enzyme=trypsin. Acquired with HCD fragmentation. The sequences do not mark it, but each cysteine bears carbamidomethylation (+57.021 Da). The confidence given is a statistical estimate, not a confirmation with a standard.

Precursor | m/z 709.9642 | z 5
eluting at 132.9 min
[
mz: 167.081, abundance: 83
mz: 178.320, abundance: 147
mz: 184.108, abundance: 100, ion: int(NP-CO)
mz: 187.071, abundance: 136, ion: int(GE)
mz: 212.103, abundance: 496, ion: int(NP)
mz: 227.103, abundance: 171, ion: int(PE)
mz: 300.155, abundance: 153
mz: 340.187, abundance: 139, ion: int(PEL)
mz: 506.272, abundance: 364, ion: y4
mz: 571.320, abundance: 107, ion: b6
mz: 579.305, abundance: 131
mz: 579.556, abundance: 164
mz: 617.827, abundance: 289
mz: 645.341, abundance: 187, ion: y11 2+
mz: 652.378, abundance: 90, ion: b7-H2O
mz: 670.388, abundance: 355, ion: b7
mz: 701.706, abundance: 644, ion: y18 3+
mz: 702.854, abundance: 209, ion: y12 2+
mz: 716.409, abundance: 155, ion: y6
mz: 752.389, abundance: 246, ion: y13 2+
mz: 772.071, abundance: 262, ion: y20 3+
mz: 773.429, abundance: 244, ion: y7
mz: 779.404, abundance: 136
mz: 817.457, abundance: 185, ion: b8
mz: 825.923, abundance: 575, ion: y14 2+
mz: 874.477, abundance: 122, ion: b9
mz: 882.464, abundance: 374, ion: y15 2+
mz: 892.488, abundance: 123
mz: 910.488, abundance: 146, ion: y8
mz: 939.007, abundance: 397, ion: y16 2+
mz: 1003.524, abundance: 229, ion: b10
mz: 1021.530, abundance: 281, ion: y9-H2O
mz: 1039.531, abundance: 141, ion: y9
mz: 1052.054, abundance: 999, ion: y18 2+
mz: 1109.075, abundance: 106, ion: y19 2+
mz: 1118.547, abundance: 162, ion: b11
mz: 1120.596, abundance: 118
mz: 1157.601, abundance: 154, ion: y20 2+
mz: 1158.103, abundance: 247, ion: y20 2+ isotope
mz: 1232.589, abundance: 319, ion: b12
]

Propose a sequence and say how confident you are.
LKGQGSVFGEDNPNPELLFVDHIEHGPLPFSR
Confidence: 99%
Lower-ranked matches: n/a

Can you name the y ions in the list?
y4, y6, y7, y8, y9, y11, y12, y13, y14, y15, y16, y18, y19 and y20.

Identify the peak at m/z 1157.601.
Peak at m/z 1157.601, assigned y20 2+: the last 20 residues (PNPELLFVDHIEHGPLPFSR), charge 2+.

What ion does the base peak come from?
The ion at m/z 1052.054 is y18 2+, corresponding to the last 18 residues (PELLFVDHIEHGPLPFSR), charge 2+.

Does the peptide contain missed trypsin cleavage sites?
Number missed: 1, directly after K2.